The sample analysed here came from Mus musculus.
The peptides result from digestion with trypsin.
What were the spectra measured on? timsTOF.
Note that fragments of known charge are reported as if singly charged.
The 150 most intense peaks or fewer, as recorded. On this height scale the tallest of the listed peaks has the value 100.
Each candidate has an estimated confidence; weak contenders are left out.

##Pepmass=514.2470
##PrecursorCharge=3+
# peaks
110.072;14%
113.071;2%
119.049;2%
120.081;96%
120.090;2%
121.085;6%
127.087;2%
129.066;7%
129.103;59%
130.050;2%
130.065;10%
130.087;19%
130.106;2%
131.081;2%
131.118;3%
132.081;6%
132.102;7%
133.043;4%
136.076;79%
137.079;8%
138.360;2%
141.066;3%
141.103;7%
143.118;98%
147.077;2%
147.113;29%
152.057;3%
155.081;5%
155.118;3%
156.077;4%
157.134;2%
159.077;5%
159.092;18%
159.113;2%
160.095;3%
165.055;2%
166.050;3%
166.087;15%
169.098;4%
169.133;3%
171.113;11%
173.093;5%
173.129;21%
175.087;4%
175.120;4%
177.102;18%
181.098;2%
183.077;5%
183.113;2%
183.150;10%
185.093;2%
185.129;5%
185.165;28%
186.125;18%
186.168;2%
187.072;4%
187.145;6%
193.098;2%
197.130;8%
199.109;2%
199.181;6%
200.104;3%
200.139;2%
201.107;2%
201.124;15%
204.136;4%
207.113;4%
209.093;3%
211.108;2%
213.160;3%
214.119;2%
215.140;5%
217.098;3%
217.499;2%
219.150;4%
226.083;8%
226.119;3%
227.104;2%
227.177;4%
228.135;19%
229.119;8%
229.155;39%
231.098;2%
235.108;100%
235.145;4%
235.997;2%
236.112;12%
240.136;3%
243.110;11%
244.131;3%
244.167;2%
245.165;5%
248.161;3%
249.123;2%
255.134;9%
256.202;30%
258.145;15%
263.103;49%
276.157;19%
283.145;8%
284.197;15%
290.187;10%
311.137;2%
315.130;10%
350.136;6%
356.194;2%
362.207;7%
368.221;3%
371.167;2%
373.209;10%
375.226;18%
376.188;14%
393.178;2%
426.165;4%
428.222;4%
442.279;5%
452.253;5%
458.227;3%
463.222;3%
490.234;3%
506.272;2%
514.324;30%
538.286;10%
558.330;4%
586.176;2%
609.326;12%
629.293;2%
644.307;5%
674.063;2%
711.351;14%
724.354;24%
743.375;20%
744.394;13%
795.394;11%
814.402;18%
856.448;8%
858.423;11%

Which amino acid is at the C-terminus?
Lysine, i.e. K.

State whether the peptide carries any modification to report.
None to report.

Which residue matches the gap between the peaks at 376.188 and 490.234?
For a gap of 114.046, the match is asparagine (N), with residue mass 114.043.

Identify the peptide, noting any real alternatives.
{"DFINQQADAYVEK": "99%"}

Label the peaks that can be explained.
* 120.08 = immonium F
* 121.09 = immonium F 13C
* 129.10 = y1-18
* 130.09 = y1-17
* 136.08 = immonium Y
* 137.08 = immonium Y 13C
* 147.11 = y1
* 235.11 = a2
* 236.11 = a2 13C
* 258.15 = y2-18
* 263.10 = b2
* 276.16 = y2
* 315.13 = int. QAD
* 350.14 = int. DAY
* 356.19 = int. INQ
* 371.17 = int. NQQ
* 375.23 = y3
* 376.19 = b3
* 463.22 = int. AYVE
* 490.23 = b4
* 538.29 = y4
* 609.33 = y5
* 724.35 = y6
* 795.39 = y7

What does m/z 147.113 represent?
m/z 147.113 is identified as y1, representing the last residue (K), charge 1+.

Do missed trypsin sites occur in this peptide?
No site was missed.

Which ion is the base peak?
The identity of the m/z 235.108 peak is a2: the first 2 residues (DF), charge 1+, minus CO.

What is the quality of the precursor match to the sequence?
The expected m/z is 514.2475, making the error -0.9 ppm.